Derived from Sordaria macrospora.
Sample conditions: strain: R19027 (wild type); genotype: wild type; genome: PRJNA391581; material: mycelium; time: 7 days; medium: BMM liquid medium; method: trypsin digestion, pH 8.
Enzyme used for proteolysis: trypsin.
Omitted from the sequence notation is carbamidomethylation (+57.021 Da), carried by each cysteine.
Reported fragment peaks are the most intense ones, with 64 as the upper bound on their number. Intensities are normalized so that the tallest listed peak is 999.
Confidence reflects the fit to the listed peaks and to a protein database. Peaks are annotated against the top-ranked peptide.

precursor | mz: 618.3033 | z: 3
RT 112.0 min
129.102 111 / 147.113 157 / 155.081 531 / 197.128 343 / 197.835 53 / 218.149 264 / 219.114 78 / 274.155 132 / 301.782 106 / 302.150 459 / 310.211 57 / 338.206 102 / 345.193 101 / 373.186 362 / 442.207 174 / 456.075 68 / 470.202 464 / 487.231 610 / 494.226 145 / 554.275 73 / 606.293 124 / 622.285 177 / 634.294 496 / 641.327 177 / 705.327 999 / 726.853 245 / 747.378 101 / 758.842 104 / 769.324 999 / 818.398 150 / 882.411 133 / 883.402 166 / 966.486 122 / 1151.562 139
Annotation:
m/z 147.113: y1 +K
m/z 218.149: y2 +A
m/z 494.226: y4 +M(ox)E
m/z 622.285: y5 +Q
m/z 769.324: y6 +M(ox)
m/z 882.411: y7 +L
m/z 338.206: b3 +(pyro)-QII
m/z 129.102: y1-H2O
m/z 197.128: a2
m/z 310.211: a3
m/z 302.150: internal PGF
m/z 373.186: internal PGFA
m/z 487.231: internal PGFAN
m/z 634.294: internal PGFANF
Proposed peptides:
#1 (pyro)-QIIPGFANFLM(ox)QM(ox)EAK (confidence 0.90)
Elemental formula: C84H129N19O24S2
Calculated monoisotopic mass: 1851.8899 Da
Precursor error: -1.0 ppm
Bonds covered: 7 of 15
Neutral mass: 1851.888 Da